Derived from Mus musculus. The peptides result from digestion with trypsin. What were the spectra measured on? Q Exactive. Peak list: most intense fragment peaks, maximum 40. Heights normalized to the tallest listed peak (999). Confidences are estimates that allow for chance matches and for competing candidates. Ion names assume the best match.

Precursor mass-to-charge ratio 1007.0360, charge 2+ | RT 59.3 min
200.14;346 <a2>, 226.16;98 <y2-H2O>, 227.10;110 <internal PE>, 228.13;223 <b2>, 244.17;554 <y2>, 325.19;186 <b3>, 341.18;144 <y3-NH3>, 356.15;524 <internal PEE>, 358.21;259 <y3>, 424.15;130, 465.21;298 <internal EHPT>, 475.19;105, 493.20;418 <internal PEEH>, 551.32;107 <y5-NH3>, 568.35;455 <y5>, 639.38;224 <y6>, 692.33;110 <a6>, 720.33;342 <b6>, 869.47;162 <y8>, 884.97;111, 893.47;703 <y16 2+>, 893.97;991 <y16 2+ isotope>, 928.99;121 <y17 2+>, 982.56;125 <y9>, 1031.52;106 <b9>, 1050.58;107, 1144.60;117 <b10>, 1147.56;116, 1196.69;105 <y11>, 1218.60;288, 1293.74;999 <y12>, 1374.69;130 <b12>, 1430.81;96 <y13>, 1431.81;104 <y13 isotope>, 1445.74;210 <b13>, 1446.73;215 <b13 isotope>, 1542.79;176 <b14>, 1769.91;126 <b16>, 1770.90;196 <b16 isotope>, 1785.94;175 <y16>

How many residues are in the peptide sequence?
The peptide is 18 residues long.

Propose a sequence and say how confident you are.
[Carbamidomethyl]-VAPEEHPTLLTEAPLNPK, 85%

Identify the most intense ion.
m/z 1293.74: y12, the last 12 residues (PTLLTEAPLNPK), charge 1+.

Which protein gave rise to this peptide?
Actin, alpha skeletal muscle (Acta1, P68134), residues 98 to 115 (shared; other genes: 4).

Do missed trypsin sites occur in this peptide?
No, none.

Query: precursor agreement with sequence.
The error is -0.2 ppm relative to the theoretical m/z of 1007.0362.